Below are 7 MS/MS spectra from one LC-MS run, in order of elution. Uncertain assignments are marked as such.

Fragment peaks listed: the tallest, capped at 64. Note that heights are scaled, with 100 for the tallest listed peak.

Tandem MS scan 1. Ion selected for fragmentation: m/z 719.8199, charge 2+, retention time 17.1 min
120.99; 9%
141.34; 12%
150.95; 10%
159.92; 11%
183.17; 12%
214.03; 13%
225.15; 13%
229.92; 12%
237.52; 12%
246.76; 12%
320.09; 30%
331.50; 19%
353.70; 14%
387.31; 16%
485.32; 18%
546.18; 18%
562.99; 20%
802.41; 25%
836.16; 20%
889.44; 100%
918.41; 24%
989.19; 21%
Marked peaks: 802.41 (y7), 889.44 (y8 +S), 320.09 (b3 +DGM(ox))
Best match: DGM(ox)MVSPDRETGK [0.80]; alternatively DGMM(ox)VSPDRETGK [0.05]
Localization is not certain.

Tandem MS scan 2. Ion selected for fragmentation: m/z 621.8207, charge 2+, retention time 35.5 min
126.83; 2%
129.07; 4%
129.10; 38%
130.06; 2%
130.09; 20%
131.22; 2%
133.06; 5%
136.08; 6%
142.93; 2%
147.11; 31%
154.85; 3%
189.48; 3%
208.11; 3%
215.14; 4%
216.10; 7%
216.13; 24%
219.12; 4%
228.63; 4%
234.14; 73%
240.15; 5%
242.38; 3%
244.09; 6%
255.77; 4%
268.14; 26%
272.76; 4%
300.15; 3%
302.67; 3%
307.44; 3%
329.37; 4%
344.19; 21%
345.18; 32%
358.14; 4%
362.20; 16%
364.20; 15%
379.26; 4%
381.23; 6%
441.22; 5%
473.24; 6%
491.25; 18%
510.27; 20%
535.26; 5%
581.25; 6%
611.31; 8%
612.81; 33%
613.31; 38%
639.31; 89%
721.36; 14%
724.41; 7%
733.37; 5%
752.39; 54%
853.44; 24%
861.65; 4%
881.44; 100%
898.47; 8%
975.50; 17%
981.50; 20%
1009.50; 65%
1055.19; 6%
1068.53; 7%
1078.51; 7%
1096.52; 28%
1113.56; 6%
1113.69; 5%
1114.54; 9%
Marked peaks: 147.11 (y1 +K), 234.14 (y2 +S), 362.20 (y3 +Q), 491.25 (y4 +E), 302.67 (y5(2+) +I), 733.37 (y6 +E), 975.50 (y8 +LE), 268.14 (b2 +(pyro)-QR), 381.23 (b3 +L), 510.27 (b4 +E), 639.31 (b5 +E), 752.39 (b6 +I), 881.44 (b7 +E), 441.22 (b7(2+)), 1009.50 (b8 +Q), 1096.52 (b9 +S), 129.10 (y1-18), 130.09 (y1-17), 216.13 (y2-18), 344.19 (y3-18), 345.18 (y3-17), 473.24 (y4-18), 364.20 (b3-17), 1078.51 (b9-18), 240.15 (a2), 611.31 (a5), 853.44 (a7), 981.50 (a8), 1068.53 (a9), 612.81 (precursor-18(2+)), 613.31 (precursor-17(2+)), 216.10 (int. QS)
Best match: (pyro)-QRLEEIEQSK [0.99]

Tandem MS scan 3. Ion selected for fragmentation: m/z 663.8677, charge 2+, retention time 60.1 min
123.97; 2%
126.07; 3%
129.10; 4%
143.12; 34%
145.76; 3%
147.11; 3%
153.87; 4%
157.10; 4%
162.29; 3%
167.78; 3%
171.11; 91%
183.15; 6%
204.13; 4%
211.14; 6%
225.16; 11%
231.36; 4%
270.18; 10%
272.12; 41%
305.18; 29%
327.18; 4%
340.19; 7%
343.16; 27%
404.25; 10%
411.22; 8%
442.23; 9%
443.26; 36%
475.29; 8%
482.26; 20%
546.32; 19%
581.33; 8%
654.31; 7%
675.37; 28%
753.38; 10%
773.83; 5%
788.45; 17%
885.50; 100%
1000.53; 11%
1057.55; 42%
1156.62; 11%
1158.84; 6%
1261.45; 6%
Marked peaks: 147.11 (y1 +K), 204.13 (y2 +G), 305.18 (y3 +T), 404.25 (y4 +V), 475.29 (y5 +A), 546.32 (y6 +A), 675.37 (y7 +E), 788.45 (y8 +I), 885.50 (y9 +P), 443.26 (y9(2+)), 1000.53 (y10 +D), 1057.55 (y11 +G), 1156.62 (y12 +V), 171.11 (b2 +VA), 270.18 (b3 +V), 442.23 (b5 +GD), 129.10 (y1-18), 143.12 (a2), 157.10 (int. VG), 183.15 (int. PI-28), 211.14 (int. PI), 272.12 (int. VGD), 340.19 (int. PIE), 343.16 (int. AVGD), 411.22 (int. PIEA), 482.26 (int. PIEAA), 581.33 (int. PIEAAV)
Best match: VAVGDPIEAAVTGK [0.99]

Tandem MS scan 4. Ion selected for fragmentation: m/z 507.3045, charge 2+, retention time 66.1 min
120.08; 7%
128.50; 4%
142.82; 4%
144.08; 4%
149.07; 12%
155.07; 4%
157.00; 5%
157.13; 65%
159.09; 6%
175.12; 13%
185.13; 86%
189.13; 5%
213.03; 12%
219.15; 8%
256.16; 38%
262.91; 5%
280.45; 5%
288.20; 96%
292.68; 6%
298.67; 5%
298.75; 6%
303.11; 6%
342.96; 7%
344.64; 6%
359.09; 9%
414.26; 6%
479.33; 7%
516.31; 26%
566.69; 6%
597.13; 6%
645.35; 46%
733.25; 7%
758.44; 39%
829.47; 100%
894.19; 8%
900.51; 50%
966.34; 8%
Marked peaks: 175.12 (y1 +R), 288.20 (y2 +L), 516.31 (y4 +LD), 645.35 (y5 +E), 758.44 (y6 +L), 829.47 (y7 +A), 900.51 (y8 +A), 185.13 (b2 +IA), 256.16 (b3 +A), 157.13 (a2)
Best match: IAALELDLR [0.99]

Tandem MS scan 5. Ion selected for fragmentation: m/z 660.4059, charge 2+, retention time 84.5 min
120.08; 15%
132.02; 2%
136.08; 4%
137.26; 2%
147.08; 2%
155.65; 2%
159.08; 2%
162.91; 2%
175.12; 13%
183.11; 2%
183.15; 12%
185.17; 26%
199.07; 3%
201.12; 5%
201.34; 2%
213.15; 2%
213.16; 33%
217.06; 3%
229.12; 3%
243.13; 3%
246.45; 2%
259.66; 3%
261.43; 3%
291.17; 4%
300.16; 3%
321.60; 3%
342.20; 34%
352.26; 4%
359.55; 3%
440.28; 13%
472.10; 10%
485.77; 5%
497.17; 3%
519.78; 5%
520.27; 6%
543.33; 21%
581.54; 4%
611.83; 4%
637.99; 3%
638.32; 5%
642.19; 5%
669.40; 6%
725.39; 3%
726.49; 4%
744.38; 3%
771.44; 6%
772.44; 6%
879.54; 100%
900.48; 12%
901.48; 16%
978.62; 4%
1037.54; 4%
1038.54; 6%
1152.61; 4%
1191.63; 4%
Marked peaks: 175.12 (y1 +R), 669.40 (y7), 879.54 (y9 +PI), 440.28 (y9(2+)), 978.62 (y10 +V), 213.16 (b2 +VL), 342.20 (b3 +E), 185.17 (a2), 201.12 (int. EV-28), 229.12 (int. EV), 243.13 (int. LE)
Best match: VLEVPIGPGLLGR [0.90]

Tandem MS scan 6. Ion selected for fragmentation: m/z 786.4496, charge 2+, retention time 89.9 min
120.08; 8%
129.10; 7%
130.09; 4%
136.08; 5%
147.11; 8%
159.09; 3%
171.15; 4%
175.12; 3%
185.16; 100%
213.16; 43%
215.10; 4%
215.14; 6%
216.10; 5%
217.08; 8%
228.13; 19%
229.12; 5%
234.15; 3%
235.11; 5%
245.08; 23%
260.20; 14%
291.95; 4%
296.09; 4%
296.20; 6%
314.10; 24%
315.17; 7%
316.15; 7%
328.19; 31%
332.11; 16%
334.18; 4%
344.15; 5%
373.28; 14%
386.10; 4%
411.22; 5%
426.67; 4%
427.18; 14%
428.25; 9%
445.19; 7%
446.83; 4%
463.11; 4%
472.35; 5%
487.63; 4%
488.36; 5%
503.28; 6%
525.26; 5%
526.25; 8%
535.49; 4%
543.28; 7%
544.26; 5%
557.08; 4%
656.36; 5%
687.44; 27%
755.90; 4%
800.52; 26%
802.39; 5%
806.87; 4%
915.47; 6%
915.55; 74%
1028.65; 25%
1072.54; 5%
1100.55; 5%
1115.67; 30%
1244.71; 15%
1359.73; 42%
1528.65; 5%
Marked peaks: 147.11 (y1 +K), 260.20 (y2 +L), 373.28 (y3 +L), 472.35 (y4 +V), 687.44 (y6 +SQ), 800.52 (y7 +L), 915.55 (y8 +D), 1115.67 (y10 +SI), 1244.71 (y11 +E), 1359.73 (y12 +D), 213.16 (b2 +LV), 328.19 (b3 +D), 544.26 (b5 +ES), 1100.55 (b10), 129.10 (y1-18), 130.09 (y1-17), 526.25 (b5-18), 185.16 (a2), 1072.54 (a10), 215.10 (int. VD), 216.10 (int. SQ), 217.08 (int. ES), 228.13 (int. QV), 229.12 (int. ID), 245.08 (int. DE), 314.10 (int. DES-18), 315.17 (int. SQV), 316.15 (int. SID), 332.11 (int. DES), 344.15 (int. VDE), 428.25 (int. LSQV), 445.19 (int. DESI)
Best match: LVDESIDLSQVLLK [0.99]

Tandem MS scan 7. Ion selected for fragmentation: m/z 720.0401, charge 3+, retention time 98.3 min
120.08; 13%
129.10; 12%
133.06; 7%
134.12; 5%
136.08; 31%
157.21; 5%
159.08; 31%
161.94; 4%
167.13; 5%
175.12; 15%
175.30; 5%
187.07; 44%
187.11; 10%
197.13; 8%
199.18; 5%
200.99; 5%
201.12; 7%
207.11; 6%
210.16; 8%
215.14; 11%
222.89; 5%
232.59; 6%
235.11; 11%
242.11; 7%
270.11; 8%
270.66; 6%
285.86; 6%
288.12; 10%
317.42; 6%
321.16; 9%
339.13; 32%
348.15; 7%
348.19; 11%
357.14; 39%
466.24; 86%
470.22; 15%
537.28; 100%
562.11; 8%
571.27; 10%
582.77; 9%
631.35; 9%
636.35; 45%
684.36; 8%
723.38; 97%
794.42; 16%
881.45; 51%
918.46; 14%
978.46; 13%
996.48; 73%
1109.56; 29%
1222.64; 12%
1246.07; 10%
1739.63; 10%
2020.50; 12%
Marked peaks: 175.12 (y1 +R), 466.24 (y4 +GAY), 537.28 (y5 +A), 636.35 (y6 +V), 723.38 (y7 +S), 794.42 (y8 +A), 881.45 (y9 +S), 996.48 (y10 +D), 1109.56 (y11 +L), 1222.64 (y12 +L), 187.07 (b2 +DA), 288.12 (b3 +T), 321.16 (y2-17), 978.46 (y10-18), 270.11 (b3-18), 357.14 (b4-18), 470.22 (b5-18), 571.27 (b6-18), 684.36 (b7-18), 918.46 (b9-18), 159.08 (a2), 187.11 (int. SV), 197.13 (int. IT-18), 201.12 (int. SI), 207.11 (int. YA-28), 215.14 (int. IT), 235.11 (int. YA), 348.19 (int. IYA), 136.08 (imm Y)
Best match: DATSITIYALLDSASVAGAYR [0.99]

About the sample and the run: Sample: Candidatus Thiodictyon syntrophicum str. Cad16. Purple sulfur bacterium str. Cad16T cultures were incubated in dialysis bags in the Lake Cadagno chemocline for three months. Samples were taken during day (light) and night (dark) to compare the proteome by label-free quantitative proteomics. Proteins were cut into peptides with trypsin. Peptides were fragmented with HCD and the spectra were recorded on Q Exactive.